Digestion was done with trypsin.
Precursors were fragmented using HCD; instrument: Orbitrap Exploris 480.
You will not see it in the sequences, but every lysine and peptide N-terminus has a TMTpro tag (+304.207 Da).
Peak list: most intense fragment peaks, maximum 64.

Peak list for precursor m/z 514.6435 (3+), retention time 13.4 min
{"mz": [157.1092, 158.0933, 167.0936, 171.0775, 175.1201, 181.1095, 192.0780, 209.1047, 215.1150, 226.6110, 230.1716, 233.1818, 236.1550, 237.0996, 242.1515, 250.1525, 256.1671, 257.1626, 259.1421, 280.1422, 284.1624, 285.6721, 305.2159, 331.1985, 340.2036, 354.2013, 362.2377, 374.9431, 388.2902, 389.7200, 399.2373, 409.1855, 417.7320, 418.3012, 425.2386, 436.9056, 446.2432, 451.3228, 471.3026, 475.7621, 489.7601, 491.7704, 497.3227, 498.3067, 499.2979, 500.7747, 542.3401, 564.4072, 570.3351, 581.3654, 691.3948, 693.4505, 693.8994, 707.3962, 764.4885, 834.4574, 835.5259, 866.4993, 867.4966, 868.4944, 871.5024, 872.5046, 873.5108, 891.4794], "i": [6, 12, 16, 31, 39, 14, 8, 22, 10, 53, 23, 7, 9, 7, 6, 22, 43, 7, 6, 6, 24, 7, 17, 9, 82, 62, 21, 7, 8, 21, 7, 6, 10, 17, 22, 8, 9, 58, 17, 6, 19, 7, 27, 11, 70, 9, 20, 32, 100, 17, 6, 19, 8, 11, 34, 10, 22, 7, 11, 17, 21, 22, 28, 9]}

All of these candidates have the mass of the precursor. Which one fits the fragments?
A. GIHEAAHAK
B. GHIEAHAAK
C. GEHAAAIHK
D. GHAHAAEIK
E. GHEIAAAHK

Best fit: D

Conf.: near certain
Peak assignments: 451.3228 y1 | 564.4072 y2 | 693.4505 y3 | 764.4885 y4 | 835.5259 y5 | 362.2377 b1 | 499.2979 b2 | 250.1525 b2^2 | 570.3351 b3 | 285.6721 b3^2 | 707.3962 b4 | 354.2013 b4^2 | 389.7200 b5^2 | 425.2386 b6^2 | 489.7601 b7^2 | 471.3026 a2 | 542.3401 a3 | 181.1095 internal HA-CO | 209.1047 internal HA | 280.1422 internal AHA | 409.1855 internal HAAE | 305.2159 cleaved tag